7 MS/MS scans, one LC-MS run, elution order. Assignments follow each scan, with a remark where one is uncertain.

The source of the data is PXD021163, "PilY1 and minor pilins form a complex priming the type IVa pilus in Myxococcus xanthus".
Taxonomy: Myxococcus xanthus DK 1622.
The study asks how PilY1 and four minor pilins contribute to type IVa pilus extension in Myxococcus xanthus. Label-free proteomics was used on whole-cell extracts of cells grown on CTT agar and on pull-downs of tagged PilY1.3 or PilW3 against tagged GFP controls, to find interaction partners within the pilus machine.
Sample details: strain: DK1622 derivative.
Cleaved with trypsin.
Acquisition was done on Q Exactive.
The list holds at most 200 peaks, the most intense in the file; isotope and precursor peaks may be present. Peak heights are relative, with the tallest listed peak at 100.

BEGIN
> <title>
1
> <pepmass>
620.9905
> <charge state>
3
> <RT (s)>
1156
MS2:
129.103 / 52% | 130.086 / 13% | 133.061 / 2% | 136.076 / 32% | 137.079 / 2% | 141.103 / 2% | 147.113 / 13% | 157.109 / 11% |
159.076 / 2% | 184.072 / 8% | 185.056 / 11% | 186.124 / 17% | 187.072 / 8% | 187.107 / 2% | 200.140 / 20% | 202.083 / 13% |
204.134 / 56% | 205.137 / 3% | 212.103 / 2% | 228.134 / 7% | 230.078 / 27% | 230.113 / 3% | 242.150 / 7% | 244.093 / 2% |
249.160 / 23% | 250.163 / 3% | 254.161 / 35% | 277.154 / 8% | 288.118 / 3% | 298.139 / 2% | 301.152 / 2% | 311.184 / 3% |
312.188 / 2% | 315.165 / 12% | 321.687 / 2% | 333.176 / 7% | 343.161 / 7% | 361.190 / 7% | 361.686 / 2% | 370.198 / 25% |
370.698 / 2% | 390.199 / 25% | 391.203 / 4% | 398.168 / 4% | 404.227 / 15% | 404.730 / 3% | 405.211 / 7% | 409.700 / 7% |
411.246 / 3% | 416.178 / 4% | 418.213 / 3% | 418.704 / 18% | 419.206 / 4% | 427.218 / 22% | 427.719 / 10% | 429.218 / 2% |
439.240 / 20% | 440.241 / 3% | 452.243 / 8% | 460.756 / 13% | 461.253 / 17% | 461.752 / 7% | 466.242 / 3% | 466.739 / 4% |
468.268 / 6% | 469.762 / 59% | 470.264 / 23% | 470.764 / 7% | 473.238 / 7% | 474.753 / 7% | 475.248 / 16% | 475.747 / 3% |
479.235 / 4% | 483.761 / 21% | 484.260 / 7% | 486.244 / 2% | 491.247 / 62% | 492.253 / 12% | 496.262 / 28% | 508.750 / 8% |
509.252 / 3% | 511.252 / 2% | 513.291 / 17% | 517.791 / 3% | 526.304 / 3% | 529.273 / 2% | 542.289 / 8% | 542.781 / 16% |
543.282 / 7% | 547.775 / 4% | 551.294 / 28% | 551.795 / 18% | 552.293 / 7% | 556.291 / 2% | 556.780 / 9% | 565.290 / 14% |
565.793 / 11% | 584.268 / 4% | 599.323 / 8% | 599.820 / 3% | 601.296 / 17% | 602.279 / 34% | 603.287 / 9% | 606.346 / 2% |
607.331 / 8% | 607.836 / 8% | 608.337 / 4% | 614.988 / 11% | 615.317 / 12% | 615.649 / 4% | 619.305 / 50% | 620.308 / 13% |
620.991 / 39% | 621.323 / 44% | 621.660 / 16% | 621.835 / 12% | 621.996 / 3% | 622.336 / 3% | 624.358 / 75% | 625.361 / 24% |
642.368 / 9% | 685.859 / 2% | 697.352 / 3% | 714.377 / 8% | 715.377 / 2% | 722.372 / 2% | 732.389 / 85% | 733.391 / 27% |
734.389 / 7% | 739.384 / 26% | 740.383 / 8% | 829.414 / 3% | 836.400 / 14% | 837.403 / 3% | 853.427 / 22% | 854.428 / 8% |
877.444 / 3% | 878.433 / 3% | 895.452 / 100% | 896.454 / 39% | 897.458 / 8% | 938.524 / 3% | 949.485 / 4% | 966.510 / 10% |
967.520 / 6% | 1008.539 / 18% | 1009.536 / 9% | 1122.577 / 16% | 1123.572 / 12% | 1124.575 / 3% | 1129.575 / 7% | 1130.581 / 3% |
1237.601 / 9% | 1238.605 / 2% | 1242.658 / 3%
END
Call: not identified
Precursor neutral mass: 1859.950 Da

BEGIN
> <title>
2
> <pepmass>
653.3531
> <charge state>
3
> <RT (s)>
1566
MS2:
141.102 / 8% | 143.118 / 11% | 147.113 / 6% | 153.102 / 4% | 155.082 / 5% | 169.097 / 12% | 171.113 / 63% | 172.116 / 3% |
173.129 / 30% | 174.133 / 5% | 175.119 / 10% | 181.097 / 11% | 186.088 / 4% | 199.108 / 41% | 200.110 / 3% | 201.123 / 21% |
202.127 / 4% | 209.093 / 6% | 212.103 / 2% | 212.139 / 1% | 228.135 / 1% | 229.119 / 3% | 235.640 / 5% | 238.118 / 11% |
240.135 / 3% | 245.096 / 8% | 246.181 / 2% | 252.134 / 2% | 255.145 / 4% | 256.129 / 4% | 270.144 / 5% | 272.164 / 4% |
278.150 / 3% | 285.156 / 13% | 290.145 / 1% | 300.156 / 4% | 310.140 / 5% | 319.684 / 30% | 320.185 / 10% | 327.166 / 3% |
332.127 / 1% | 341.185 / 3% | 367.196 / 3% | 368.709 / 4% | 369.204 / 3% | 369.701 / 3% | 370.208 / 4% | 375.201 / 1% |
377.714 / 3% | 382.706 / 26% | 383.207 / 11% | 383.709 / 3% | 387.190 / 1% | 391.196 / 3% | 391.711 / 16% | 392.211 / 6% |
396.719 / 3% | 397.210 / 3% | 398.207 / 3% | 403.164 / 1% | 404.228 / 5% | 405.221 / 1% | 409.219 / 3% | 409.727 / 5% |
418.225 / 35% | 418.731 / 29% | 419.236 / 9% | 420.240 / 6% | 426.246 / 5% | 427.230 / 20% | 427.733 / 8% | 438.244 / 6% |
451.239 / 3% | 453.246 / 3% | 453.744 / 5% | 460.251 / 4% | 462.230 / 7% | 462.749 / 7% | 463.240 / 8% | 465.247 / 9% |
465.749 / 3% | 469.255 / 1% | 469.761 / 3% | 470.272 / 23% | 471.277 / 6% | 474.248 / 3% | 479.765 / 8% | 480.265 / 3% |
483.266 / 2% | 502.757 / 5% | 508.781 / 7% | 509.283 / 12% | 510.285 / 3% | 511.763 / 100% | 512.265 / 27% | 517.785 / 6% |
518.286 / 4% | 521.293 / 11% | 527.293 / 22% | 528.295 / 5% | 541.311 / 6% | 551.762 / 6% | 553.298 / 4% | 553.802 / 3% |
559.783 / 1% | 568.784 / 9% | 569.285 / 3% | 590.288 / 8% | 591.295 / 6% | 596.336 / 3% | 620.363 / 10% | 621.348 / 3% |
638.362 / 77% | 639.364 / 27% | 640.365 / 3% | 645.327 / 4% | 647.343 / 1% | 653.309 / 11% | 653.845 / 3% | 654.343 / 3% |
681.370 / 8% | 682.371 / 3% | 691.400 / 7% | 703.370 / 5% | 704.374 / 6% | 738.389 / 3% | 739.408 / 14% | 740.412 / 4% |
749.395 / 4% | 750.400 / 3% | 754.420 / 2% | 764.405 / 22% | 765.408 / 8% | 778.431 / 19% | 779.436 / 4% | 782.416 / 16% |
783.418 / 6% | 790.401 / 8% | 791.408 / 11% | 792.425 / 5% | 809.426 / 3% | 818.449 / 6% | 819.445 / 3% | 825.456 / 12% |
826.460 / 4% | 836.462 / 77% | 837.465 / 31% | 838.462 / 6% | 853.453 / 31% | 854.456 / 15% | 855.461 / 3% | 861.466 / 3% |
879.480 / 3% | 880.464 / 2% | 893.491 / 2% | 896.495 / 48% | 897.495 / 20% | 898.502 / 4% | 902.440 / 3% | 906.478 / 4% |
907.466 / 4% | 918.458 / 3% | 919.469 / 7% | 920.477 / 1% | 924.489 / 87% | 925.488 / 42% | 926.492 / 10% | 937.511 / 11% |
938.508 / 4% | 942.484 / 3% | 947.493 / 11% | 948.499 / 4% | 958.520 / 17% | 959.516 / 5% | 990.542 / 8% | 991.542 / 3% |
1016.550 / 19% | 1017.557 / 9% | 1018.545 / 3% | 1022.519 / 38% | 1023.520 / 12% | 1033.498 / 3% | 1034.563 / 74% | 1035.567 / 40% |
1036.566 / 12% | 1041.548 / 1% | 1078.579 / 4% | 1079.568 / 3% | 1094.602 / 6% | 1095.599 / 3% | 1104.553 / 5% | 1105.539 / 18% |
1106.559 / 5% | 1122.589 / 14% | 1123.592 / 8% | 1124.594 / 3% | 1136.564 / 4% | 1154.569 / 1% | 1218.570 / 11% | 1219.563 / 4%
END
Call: unassigned
Precursor neutral mass: 1957.037 Da

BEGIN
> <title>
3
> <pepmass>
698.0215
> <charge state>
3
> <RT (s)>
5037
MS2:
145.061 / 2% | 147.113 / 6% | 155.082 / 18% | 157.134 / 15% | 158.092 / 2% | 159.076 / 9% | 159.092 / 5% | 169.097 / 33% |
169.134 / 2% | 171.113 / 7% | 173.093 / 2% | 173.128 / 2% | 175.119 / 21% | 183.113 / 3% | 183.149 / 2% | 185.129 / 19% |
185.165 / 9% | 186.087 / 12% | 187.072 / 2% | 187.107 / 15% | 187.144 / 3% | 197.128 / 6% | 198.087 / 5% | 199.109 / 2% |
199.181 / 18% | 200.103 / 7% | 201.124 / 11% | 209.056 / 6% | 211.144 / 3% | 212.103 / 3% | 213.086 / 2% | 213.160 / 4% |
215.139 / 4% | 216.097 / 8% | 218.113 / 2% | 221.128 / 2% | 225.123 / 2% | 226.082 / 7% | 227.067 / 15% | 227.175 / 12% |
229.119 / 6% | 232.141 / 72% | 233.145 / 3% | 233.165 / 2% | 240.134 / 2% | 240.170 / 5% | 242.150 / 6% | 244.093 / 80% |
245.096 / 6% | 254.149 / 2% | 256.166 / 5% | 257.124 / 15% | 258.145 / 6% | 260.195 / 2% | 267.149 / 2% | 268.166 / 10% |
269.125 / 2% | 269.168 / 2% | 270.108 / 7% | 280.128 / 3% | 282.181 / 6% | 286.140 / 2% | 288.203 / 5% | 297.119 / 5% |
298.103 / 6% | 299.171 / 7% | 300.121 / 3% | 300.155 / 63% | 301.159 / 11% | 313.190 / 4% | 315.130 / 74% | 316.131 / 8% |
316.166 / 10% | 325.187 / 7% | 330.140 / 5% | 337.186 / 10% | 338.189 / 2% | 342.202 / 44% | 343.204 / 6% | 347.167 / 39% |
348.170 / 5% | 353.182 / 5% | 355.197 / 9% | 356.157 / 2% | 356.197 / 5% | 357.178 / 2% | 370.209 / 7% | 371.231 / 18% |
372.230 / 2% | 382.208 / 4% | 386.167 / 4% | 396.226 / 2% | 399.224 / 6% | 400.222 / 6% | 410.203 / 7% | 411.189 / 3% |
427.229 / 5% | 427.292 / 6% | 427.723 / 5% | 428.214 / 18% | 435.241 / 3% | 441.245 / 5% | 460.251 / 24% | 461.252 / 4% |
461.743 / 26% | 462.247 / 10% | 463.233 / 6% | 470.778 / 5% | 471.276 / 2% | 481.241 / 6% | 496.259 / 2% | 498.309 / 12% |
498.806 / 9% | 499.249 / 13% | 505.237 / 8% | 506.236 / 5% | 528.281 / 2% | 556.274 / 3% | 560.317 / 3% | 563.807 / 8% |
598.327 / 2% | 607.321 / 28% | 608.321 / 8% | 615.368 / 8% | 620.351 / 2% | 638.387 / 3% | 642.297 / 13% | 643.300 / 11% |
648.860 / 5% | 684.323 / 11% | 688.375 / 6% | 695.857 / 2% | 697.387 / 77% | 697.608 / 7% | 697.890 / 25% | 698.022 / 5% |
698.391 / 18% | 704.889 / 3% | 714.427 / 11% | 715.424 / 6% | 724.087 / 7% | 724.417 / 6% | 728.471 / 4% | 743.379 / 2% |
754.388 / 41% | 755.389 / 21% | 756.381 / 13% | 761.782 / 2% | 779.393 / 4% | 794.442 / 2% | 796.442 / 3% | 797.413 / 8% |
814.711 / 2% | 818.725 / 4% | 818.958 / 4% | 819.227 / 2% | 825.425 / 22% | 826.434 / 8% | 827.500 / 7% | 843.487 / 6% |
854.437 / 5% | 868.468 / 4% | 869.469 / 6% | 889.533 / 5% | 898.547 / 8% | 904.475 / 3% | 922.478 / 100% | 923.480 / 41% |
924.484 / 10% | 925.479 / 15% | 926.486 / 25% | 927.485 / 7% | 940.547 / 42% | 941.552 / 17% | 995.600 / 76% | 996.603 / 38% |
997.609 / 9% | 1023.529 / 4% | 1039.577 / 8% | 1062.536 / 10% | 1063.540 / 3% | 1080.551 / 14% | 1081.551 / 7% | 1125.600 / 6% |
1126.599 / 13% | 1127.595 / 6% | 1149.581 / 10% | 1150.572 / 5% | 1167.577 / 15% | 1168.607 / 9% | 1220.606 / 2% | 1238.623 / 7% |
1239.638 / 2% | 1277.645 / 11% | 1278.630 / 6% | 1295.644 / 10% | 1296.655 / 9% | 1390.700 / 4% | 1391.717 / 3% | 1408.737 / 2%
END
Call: none found
Precursor neutral mass: 2091.043 Da
Seems to contain ions of: LADVPAIVQAVAAR [z=2] - y1 175.119, b2 185.129, b3 300.155, b4 399.224, y7 714.427, y9 898.547, y10 995.600

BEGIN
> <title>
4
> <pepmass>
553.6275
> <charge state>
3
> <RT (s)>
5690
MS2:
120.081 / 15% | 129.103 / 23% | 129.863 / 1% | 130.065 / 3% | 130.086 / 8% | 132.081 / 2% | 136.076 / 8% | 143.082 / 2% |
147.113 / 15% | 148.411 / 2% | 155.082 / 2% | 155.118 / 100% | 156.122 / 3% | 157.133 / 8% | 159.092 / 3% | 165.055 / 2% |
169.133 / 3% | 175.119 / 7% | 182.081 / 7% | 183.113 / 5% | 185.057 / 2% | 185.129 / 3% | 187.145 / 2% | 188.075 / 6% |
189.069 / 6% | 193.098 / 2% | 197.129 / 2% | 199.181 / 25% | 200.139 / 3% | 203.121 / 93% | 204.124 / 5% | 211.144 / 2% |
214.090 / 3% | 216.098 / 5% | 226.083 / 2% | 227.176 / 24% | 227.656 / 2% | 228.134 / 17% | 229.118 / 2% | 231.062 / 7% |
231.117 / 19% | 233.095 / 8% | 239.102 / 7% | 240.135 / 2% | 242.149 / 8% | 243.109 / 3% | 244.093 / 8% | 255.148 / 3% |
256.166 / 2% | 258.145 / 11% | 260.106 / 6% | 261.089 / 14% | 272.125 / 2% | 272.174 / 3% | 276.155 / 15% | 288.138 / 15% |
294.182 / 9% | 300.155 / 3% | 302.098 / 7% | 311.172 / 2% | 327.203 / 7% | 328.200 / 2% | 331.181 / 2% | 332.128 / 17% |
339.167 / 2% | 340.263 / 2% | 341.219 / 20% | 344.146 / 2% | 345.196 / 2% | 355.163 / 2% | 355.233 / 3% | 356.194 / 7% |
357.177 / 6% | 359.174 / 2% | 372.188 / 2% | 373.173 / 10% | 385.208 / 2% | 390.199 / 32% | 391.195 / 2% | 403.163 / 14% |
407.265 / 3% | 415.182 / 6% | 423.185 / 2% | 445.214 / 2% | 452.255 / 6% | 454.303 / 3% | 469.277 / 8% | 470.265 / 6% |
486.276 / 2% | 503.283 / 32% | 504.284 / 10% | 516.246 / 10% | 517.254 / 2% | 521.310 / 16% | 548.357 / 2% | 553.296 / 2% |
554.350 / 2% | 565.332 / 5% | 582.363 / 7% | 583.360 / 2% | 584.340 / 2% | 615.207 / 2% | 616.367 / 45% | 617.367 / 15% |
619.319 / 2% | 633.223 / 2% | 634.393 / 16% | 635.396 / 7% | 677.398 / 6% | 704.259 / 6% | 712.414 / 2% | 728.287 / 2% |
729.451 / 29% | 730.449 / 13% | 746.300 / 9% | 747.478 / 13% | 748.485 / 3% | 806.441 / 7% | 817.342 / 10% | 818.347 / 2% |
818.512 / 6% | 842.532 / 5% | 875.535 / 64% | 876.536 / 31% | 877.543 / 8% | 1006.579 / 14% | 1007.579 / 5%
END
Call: unknown
Precursor neutral mass: 1657.861 Da
Seems to contain ions of: VMGAILNLFK [z=2] - y1 147.113, b2 231.117, b3 288.138, y2 294.182, b4 359.174, y3 407.265, y4 521.310, y5 634.393, y6 747.478, y7 818.512, y8 875.535, y9 1006.579

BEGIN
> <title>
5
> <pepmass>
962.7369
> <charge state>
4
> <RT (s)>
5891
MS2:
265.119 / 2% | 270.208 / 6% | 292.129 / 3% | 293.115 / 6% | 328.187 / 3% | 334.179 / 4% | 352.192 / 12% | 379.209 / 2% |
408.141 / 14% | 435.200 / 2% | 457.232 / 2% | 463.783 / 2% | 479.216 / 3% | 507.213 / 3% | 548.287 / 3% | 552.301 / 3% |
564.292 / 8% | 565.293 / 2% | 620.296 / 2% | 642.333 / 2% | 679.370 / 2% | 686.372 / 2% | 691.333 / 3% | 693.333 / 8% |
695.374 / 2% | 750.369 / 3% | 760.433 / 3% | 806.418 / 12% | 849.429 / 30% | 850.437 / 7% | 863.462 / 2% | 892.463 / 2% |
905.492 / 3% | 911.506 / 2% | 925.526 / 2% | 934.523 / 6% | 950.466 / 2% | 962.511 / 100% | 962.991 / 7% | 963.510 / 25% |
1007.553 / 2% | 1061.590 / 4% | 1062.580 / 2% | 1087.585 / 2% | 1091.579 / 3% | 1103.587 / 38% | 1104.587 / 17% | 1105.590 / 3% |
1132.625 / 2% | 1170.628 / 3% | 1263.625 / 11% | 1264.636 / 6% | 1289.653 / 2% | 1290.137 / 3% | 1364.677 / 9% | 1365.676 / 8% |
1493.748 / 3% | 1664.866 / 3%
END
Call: unidentified
Precursor neutral mass: 3846.918 Da

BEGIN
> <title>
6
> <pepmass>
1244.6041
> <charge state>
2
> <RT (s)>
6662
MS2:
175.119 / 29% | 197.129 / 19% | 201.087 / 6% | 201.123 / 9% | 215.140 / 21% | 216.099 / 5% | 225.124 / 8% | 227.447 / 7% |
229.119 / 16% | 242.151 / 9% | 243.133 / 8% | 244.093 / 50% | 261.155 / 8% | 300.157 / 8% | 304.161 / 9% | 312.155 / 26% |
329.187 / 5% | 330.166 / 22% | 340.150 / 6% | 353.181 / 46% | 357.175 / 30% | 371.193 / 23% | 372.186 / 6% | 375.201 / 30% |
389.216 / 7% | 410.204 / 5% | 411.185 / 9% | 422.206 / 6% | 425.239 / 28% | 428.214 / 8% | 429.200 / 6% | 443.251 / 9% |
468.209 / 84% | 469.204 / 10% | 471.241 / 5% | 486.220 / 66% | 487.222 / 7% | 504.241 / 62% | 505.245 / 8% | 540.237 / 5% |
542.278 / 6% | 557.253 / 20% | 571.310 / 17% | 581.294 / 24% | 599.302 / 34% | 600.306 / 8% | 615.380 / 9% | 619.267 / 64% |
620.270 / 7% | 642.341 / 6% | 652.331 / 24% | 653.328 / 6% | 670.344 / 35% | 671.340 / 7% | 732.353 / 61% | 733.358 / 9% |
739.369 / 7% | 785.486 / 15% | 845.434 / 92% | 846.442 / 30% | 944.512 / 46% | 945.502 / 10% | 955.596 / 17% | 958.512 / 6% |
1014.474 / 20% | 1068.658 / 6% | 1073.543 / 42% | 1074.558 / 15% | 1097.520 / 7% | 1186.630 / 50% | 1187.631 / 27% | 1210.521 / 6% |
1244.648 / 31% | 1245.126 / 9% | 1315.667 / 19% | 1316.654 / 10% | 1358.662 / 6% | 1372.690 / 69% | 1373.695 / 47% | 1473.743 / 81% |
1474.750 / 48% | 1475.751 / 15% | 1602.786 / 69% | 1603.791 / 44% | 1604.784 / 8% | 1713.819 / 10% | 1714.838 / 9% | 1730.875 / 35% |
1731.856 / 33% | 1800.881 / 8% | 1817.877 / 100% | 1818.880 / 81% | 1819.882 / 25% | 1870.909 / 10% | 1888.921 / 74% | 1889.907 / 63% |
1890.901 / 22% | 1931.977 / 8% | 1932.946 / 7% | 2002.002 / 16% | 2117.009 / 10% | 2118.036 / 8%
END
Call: no peptide assigned
Precursor neutral mass: 2487.194 Da

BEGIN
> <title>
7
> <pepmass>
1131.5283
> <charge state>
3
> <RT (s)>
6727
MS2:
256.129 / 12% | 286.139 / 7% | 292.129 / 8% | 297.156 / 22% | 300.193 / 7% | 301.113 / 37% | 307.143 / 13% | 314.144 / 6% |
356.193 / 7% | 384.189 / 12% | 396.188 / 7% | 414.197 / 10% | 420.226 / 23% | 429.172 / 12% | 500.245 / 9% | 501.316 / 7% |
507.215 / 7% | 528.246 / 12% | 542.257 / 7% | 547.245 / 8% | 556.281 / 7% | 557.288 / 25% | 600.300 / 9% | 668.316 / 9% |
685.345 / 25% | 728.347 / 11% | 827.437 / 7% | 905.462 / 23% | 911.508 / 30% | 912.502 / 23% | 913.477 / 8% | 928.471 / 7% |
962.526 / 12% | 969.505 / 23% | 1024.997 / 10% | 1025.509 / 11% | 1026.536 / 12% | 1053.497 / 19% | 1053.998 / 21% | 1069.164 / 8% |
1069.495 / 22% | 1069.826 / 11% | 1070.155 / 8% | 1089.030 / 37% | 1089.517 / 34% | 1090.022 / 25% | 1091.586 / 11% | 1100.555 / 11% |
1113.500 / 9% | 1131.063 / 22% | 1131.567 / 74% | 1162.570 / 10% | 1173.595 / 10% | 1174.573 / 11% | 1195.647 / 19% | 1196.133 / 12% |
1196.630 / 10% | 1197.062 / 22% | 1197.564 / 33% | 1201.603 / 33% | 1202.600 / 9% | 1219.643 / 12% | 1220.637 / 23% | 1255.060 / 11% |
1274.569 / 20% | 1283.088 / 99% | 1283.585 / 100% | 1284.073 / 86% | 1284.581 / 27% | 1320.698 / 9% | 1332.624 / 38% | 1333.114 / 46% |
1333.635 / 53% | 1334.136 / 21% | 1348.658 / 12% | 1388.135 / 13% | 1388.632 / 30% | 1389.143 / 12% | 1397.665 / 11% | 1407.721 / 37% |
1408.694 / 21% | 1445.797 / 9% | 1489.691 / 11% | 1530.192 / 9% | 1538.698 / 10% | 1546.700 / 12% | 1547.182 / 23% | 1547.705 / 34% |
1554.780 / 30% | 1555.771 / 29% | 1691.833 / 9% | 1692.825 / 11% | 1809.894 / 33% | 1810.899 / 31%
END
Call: not identified
Precursor neutral mass: 3391.563 Da